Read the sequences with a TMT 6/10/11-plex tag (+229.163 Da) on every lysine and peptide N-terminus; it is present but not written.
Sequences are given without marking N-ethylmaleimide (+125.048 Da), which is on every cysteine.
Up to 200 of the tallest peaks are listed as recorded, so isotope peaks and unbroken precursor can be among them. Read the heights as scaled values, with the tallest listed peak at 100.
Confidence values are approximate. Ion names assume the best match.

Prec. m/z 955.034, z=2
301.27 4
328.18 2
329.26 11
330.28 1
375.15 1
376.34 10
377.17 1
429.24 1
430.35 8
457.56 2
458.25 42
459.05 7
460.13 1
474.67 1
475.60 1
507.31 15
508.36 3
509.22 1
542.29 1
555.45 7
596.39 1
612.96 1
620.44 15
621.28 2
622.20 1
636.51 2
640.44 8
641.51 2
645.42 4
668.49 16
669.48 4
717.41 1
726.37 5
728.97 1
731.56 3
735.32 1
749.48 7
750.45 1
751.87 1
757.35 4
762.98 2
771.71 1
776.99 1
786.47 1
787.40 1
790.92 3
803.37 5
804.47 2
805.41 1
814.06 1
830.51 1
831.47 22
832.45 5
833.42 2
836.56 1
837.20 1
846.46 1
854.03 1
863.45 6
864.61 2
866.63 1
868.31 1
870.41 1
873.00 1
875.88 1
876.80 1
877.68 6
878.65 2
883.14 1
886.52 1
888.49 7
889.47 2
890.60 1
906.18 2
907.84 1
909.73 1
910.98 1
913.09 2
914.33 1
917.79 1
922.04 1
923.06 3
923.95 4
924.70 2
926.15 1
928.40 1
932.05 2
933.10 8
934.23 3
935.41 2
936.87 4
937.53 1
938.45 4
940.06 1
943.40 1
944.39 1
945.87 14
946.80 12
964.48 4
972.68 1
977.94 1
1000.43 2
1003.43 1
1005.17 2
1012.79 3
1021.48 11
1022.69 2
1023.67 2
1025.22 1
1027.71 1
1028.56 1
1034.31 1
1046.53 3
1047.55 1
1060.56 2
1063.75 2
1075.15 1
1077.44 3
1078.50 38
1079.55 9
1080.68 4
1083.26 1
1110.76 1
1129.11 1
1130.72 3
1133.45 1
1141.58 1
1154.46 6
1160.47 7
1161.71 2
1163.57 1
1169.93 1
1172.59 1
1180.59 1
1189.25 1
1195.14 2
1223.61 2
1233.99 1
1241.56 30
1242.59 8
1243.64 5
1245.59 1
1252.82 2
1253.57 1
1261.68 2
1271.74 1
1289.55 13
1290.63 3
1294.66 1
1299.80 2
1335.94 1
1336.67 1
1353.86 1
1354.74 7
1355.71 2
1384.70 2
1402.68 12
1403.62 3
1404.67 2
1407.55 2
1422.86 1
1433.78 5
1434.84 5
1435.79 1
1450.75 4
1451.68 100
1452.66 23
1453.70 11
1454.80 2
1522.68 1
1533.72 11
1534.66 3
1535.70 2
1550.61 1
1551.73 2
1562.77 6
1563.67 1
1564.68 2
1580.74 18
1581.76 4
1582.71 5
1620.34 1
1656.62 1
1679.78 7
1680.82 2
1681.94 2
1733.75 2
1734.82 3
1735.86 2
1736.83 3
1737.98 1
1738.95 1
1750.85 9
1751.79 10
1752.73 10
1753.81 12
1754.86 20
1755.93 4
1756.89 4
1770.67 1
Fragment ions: 301.27 a1+, 329.26 b1+, 376.34 y1+, 377.17 y1+ isotope, 430.35 a2+, 458.25 b2+, 507.31 y2+, 508.36 y2+ isotope, 620.44 y3+, 640.44 a4+, 668.49 b4+, 669.48 b4+ isotope, 726.37 y11++, 749.48 y4+, 750.45 y4+ isotope, 790.92 y12++, 803.37 a5+, 831.47 b5+, 832.45 b5+ isotope, 863.45 y5+, 864.61 y5+ isotope, 888.49 b6+, 889.47 b6+ isotope, 945.87 precursor-H2O++, 964.48 y6+, 1021.48 y7+, 1046.53 b8+, 1047.55 b8+ isotope, 1060.56 y8-H2O+, 1078.50 y8+, 1079.55 y8+ isotope, 1160.47 b9+, 1241.56 y9+, 1242.59 y9+ isotope, 1289.55 b10+, 1290.63 b10+ isotope, 1354.74 y10+, 1355.71 y10+ isotope, 1402.68 b11+, 1403.62 b11+ isotope, 1433.78 y11-H2O+, 1434.84 y11-H2O+ isotope, 1451.68 y11+, 1452.66 y11+ isotope, 1533.72 b12+, 1534.66 b12+ isotope, 1562.77 y12-H2O+, 1563.67 y12-H2O+ isotope, 1580.74 y12+, 1581.76 y12+ isotope
Sequences that fit:
  VQ(+0.98)PIYGGTNEIMK [99%]
Modifications: deamidation on Q2 | Chemical formula: C80[13C]8H143N17[15N]2O25S | Intensity explained: 61% | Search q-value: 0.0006

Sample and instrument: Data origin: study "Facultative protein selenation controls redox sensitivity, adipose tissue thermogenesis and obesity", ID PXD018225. The sample is from Mus musculus. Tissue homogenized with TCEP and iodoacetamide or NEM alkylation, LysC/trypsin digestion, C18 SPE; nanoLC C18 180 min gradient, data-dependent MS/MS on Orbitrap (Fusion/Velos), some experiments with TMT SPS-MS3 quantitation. Proteolytic enzyme: trypsin. Note that the data were acquired on LTQ Orbitrap Velos with CID fragmentation. Fragment tolerance: 0.5 m/z.